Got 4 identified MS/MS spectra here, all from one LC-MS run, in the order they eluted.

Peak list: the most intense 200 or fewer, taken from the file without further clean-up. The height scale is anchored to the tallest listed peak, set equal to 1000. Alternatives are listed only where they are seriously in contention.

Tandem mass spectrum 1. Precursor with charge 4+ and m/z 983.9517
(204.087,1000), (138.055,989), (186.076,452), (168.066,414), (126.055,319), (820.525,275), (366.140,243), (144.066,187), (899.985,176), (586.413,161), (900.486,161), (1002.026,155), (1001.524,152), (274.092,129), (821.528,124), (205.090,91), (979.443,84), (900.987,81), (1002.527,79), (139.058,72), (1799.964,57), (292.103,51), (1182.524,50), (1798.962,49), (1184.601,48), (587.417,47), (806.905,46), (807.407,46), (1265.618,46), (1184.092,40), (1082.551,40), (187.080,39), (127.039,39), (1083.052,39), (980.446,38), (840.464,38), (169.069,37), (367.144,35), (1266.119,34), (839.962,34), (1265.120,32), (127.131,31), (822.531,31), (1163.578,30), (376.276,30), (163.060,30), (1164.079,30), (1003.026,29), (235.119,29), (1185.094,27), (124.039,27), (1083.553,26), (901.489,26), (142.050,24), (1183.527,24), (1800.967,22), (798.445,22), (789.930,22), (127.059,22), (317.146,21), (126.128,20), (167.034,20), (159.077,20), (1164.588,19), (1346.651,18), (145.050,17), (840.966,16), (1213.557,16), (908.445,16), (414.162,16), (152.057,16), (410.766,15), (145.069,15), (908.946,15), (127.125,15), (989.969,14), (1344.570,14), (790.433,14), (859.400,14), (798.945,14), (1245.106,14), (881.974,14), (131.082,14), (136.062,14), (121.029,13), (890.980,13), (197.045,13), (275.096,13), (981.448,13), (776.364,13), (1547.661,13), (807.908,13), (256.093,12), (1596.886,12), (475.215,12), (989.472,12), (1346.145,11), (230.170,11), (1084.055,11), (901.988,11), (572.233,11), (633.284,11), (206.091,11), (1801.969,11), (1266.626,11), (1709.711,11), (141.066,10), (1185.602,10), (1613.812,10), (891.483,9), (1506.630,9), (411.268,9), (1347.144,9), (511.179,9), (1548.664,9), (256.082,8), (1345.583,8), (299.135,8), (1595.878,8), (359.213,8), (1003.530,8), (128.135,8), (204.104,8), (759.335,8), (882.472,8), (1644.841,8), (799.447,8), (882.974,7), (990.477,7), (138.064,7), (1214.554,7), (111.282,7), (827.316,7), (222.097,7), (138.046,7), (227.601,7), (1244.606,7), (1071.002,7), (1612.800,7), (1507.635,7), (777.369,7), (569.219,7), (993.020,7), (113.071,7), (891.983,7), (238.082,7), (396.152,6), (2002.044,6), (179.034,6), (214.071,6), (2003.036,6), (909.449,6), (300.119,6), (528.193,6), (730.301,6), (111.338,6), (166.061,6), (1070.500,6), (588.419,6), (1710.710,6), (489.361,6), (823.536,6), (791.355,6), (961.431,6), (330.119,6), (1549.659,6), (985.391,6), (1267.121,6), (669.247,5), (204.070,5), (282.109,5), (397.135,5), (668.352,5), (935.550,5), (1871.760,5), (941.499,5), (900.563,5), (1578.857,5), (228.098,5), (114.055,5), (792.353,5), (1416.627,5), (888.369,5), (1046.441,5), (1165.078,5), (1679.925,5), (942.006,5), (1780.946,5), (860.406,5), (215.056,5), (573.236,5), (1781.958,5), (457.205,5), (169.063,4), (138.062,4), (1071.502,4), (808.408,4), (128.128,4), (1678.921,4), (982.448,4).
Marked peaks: 376.28 y1; 586.41 y3; 820.53 y5; 410.77 y5++; 776.36 b5; 138.06 HexNAc fragment; 144.07 HexNAc fragment; 168.07 HexNAc-2H2O; 186.08 HexNAc-H2O; 204.09 HexNAc; 366.14 HexHexNAc; 798.45 Y0++; 899.99 Y1++; 1001.52 Y2++; 1082.55 Y3++; 1163.58 Y4++; 1798.96 Y1; 235.12 int PH; 230.17 tag ion; 126.13 reporter; 127.13 reporter; 127.13 reporter; 128.13 reporter; 128.14 reporter; 139.06 HexNAc fragment iso1; 145.07 HexNAc fragment iso1; 169.07 HexNAc-2H2O iso1; 187.08 HexNAc-H2O iso1; 205.09 HexNAc iso1; 206.09 HexNAc iso2; 367.14 HexHexNAc iso1; 411.27 y5++ iso1; 587.42 y3 iso1; 588.42 y3 iso2; 777.37 b5 iso1; 798.95 Y0++ iso1; 799.45 Y0++ iso2; 821.53 y5 iso1; 822.53 y5 iso2; 823.54 y5 iso3; 900.49 Y1++ iso1; 900.99 Y1++ iso2; 901.49 Y1++ iso3; 1002.03 Y2++ iso1; 1002.53 Y2++ iso2; 1003.03 Y2++ iso3; 1083.05 Y3++ iso1; 1083.55 Y3++ iso2; 1084.06 Y3++ iso3; 1164.08 Y4++ iso1; 1164.59 Y4++ iso2; 1799.96 Y1 iso1; 1800.97 Y1 iso2; 1801.97 Y1 iso3
Best hit: [+229.1629]-ENSTDPHPIK[+229.1629] carrying about 2337 Da of N-glycan of unsettled composition
Chance of being right: 0.90
Other possibilities: none

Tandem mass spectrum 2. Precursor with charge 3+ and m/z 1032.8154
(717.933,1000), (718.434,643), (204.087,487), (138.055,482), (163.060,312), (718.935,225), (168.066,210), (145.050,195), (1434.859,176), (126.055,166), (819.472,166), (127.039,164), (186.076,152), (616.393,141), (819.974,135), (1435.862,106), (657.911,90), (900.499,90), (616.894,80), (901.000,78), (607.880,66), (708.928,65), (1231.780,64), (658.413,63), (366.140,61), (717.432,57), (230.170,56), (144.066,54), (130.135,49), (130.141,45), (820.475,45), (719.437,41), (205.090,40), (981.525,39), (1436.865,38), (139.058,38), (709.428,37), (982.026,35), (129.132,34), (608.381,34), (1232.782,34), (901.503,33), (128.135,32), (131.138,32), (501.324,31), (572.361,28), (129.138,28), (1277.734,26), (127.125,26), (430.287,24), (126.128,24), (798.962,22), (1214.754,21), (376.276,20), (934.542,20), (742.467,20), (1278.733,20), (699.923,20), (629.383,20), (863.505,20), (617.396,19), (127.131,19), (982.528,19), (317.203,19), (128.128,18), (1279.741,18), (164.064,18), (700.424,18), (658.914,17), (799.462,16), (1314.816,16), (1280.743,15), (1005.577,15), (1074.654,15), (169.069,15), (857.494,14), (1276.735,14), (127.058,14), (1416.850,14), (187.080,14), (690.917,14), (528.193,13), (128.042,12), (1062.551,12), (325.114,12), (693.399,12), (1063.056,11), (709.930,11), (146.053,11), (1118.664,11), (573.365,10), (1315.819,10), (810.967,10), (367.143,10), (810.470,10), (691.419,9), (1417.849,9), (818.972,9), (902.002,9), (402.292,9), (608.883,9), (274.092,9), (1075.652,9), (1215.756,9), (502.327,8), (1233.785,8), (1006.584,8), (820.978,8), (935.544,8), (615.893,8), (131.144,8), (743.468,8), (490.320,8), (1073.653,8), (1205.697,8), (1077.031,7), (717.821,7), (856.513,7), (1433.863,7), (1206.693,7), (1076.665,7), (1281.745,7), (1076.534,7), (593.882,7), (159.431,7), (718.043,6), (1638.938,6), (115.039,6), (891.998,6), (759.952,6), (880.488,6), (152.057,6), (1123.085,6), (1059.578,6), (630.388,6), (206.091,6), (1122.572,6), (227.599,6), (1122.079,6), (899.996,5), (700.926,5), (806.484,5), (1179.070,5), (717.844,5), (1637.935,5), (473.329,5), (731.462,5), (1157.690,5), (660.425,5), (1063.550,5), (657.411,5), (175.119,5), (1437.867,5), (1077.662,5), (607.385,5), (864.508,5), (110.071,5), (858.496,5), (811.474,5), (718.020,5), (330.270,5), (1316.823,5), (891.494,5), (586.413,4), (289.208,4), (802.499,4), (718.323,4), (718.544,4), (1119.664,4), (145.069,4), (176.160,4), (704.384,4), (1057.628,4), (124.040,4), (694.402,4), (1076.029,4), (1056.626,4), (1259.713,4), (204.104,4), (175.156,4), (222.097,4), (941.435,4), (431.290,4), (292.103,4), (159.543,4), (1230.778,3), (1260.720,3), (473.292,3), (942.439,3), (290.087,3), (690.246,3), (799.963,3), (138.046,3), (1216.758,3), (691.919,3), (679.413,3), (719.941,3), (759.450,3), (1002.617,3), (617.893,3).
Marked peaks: 376.28 y1; 317.20 b1; 430.29 b2; 501.32 b3; 572.36 b4; 629.38 b5; 742.47 b6; 138.06 HexNAc fragment; 144.07 HexNAc fragment; 168.07 HexNAc-2H2O; 186.08 HexNAc-H2O; 204.09 HexNAc; 366.14 HexHexNAc; 528.19 Hex2HexNAc; 616.39 Y0++; 717.93 Y1++; 819.47 Y2++; 900.50 Y3++; 981.53 Y4++; 1062.55 Y5++; 1231.78 Y0; 1434.86 Y1; 230.17 tag ion; 126.13 reporter; 127.13 reporter; 127.13 reporter; 128.13 reporter; 128.14 reporter; 129.13 reporter; 129.14 reporter; 130.14 reporter; 130.14 reporter; 131.14 reporter; 131.14 reporter; 139.06 HexNAc fragment iso1; 145.07 HexNAc fragment iso1; 169.07 HexNAc-2H2O iso1; 187.08 HexNAc-H2O iso1; 205.09 HexNAc iso1; 206.09 HexNAc iso2; 367.14 HexHexNAc iso1; 431.29 b2 iso1; 502.33 b3 iso1; 573.37 b4 iso1; 616.89 Y0++ iso1; 617.40 Y0++ iso2; 617.89 Y0++ iso3; 630.39 b5 iso1; 743.47 b6 iso1; 819.97 Y2++ iso1; 820.48 Y2++ iso2; 820.98 Y2++ iso3; 901.00 Y3++ iso1; 901.50 Y3++ iso2; 902.00 Y3++ iso3; 982.03 Y4++ iso1; 982.53 Y4++ iso2; 1063.06 Y5++ iso1; 1063.55 Y5++ iso2; 1232.78 Y0 iso1; 1233.79 Y0 iso2; 1435.86 Y1 iso1; 1436.87 Y1 iso2; 1437.87 Y1 iso3
Best hit: [+229.1629]-SLAAGLN[+1864.6342]K[+229.1629]
Chance of being right: 0.90
Other possibilities: none
Modified residues: a TMT 6/10/11-plex tag on the N-terminus, an N-glycan of composition HexNAc2Hex9 on N7 and a TMT 6/10/11-plex tag on K8
Cleavages seen: 7 of 7
Protein's organism: Mus musculus

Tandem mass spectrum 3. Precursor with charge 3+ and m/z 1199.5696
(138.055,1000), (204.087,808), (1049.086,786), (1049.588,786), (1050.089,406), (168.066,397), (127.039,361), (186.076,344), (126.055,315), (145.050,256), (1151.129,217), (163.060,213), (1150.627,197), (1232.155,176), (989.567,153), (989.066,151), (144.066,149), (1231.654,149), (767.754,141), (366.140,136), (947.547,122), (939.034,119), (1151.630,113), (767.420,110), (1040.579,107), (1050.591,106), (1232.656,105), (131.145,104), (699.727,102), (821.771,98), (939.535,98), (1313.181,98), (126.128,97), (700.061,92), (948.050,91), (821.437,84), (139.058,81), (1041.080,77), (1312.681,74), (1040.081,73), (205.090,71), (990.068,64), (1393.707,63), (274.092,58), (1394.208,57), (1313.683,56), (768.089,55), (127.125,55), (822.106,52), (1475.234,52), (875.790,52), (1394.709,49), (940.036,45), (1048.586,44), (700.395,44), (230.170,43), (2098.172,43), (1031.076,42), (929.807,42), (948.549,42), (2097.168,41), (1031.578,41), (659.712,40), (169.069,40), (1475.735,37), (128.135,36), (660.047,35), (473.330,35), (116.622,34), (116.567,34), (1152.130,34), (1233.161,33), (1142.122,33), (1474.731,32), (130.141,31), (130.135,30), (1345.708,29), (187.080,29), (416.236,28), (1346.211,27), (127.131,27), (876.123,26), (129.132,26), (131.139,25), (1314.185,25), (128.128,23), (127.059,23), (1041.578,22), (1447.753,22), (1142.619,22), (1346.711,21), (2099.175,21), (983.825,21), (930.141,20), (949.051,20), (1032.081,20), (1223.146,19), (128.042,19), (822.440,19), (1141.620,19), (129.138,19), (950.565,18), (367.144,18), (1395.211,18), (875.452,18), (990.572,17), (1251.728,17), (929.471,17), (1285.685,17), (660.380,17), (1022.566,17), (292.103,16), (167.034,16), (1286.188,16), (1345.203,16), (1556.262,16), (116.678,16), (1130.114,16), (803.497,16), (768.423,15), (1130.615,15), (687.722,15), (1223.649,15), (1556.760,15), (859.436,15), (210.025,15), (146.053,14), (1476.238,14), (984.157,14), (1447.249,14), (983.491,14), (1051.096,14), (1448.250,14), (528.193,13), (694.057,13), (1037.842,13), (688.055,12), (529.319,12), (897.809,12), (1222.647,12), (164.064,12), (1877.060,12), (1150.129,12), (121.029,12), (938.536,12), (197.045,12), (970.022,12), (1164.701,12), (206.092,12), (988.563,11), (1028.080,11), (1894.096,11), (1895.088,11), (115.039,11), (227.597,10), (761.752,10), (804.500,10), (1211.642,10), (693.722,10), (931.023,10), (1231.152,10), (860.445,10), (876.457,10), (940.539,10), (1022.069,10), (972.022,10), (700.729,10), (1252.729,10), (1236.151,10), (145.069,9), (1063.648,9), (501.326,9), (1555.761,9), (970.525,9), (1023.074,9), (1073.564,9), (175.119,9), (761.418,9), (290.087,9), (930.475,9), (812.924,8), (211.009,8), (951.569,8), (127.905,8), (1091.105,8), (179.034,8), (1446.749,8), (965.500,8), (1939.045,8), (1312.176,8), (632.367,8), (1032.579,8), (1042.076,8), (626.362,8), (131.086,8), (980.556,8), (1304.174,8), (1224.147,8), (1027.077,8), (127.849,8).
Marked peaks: 473.33 y2; 803.50 y5; 950.57 y6; 1164.70 y8; 1251.73 y9; 416.24 b2; 529.32 b3; 138.06 HexNAc fragment; 144.07 HexNAc fragment; 168.07 HexNAc-2H2O; 186.08 HexNAc-H2O; 204.09 HexNAc; 366.14 HexHexNAc; 528.19 Hex2HexNAc; 699.73 Y1+++; 767.42 Y2+++; 821.44 Y3+++; 875.45 Y4+++; 929.47 Y5+++; 947.55 Y0++; 1049.09 Y1++; 1150.63 Y2++; 1231.65 Y3++; 1312.68 Y4++; 1393.71 Y5++; 1894.10 Y0; 2097.17 Y1; 230.17 tag ion; 126.13 reporter; 127.13 reporter; 127.13 reporter; 128.13 reporter; 128.14 reporter; 129.13 reporter; 129.14 reporter; 130.14 reporter; 130.14 reporter; 131.14 reporter; 131.15 reporter; 139.06 HexNAc fragment iso1; 145.07 HexNAc fragment iso1; 169.07 HexNAc-2H2O iso1; 187.08 HexNAc-H2O iso1; 205.09 HexNAc iso1; 206.09 HexNAc iso2; 367.14 HexHexNAc iso1; 700.06 Y1+++ iso1; 700.40 Y1+++ iso2; 700.73 Y1+++ iso3; 767.75 Y2+++ iso1; 768.09 Y2+++ iso2; 768.42 Y2+++ iso3; 804.50 y5 iso1; 821.77 Y3+++ iso1; 822.11 Y3+++ iso2; 822.44 Y3+++ iso3; 875.79 Y4+++ iso1; 876.12 Y4+++ iso2; 876.46 Y4+++ iso3; 929.81 Y5+++ iso1; 930.14 Y5+++ iso2; 930.48 Y5+++ iso3; 948.05 Y0++ iso1; 948.55 Y0++ iso2; 949.05 Y0++ iso3; 951.57 y6 iso1; 1049.59 Y1++ iso1; 1050.09 Y1++ iso2; 1050.59 Y1++ iso3; 1151.13 Y2++ iso1; 1151.63 Y2++ iso2; 1152.13 Y2++ iso3; 1232.16 Y3++ iso1; 1232.66 Y3++ iso2; 1233.16 Y3++ iso3; 1252.73 y9 iso1; 1313.18 Y4++ iso1; 1313.68 Y4++ iso2; 1314.19 Y4++ iso3; 1394.21 Y5++ iso1; 1394.71 Y5++ iso2; 1395.21 Y5++ iso3; 1895.09 Y0 iso1; 2098.17 Y1 iso1; 2099.18 Y1 iso2
Best hit: [+229.1629]-GELNSTLFSSRPK[+229.1629], glycosylated (about 1703 Da of glycan, composition uncertain)
Chance of being right: 0.90
Other possibilities: none

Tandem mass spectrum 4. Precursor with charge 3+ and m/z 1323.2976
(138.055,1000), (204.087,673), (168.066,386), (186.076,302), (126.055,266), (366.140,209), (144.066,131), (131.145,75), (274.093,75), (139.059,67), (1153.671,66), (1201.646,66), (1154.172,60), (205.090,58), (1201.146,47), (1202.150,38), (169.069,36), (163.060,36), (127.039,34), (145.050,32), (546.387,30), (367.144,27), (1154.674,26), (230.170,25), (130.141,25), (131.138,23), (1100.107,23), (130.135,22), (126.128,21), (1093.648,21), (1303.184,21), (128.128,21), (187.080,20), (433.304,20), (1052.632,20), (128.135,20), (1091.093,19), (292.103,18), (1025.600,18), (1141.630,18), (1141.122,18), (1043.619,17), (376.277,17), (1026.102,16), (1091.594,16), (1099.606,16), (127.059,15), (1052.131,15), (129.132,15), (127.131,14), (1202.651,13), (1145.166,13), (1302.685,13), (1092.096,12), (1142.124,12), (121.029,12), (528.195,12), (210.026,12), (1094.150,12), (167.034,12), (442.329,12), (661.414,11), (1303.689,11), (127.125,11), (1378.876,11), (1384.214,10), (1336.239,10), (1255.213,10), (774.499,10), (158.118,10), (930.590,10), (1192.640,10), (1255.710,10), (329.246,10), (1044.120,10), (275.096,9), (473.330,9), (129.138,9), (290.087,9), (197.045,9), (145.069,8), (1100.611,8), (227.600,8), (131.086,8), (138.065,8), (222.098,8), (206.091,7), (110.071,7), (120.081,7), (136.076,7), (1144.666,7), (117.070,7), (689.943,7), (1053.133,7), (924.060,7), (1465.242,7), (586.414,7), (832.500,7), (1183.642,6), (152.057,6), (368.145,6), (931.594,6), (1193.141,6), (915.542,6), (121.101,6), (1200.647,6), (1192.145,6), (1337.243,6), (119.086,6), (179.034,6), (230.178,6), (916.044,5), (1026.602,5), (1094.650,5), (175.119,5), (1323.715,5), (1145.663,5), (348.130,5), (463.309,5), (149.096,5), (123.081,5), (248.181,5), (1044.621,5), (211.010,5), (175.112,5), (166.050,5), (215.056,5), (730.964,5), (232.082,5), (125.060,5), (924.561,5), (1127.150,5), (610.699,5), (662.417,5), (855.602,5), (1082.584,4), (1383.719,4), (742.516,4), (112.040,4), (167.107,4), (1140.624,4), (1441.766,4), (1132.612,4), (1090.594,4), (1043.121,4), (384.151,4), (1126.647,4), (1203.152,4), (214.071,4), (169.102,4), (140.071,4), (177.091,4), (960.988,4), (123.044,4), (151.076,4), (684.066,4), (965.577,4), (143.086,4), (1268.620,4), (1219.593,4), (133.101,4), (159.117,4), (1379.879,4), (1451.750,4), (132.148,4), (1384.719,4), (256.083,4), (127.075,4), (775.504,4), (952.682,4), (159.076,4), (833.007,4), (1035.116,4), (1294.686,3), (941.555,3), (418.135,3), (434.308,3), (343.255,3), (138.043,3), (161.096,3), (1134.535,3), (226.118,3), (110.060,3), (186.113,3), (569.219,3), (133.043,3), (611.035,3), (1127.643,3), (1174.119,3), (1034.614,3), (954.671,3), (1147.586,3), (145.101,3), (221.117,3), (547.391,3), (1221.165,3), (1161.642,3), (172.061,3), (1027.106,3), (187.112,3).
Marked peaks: 376.28 y1; 433.30 y2; 546.39 y3; 661.41 y4; 774.50 y5; 1093.65 y8; 442.33 b2; 138.06 HexNAc fragment; 144.07 HexNAc fragment; 168.07 HexNAc-2H2O; 186.08 HexNAc-H2O; 204.09 HexNAc; 366.14 HexHexNAc; 528.20 Hex2HexNAc; 1099.61 Y0++; 1201.15 Y1++; 1302.69 Y2++; 133.04 imm. C(cam); 126.13 reporter; 127.13 reporter; 127.13 reporter; 128.13 reporter; 128.14 reporter; 129.13 reporter; 129.14 reporter; 130.14 reporter; 130.14 reporter; 131.14 reporter; 131.15 reporter; 132.15 reporter iso1; 139.06 HexNAc fragment iso1; 145.07 HexNAc fragment iso1; 169.07 HexNAc-2H2O iso1; 187.08 HexNAc-H2O iso1; 205.09 HexNAc iso1; 206.09 HexNAc iso2; 367.14 HexHexNAc iso1; 368.15 HexHexNAc iso2; 434.31 y2 iso1; 547.39 y3 iso1; 662.42 y4 iso1; 775.50 y5 iso1; 1094.65 y8 iso1; 1100.11 Y0++ iso1; 1100.61 Y0++ iso2; 1201.65 Y1++ iso1; 1202.15 Y1++ iso2; 1202.65 Y1++ iso3; 1303.18 Y2++ iso1; 1303.69 Y2++ iso2
Best hit: [+229.1629]-VISNNC[+57.0215]TSYGVLDIGK[+229.1629] carrying about 1769 Da of N-glycan of unsettled composition, taking the precursor as the M+1 isotope peak
Chance of being right: 0.90
Other possibilities: none

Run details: The material is from Mus musculus. This study builds a tissue-resolved N-glycoproteome and proteome atlas of adult male and female C57BL/6N mice across 19 tissues to find sex-linked glycosylation differences. For each tissue, digests from five male and five female mice plus a pooled reference were TMT11plex-labelled, then analysed as HILIC-enriched glycopeptide and unenriched peptide fractions. Experimental condition: strain: C57BL/6N; material: small intestine; extract: glycopeptide enriched (ZIC-HILIC); sex: 5 male and 5 female mice plus pooled reference in one TMT set. Digestion protease: trypsin. Measured on Orbitrap Exploris 240 (HCD).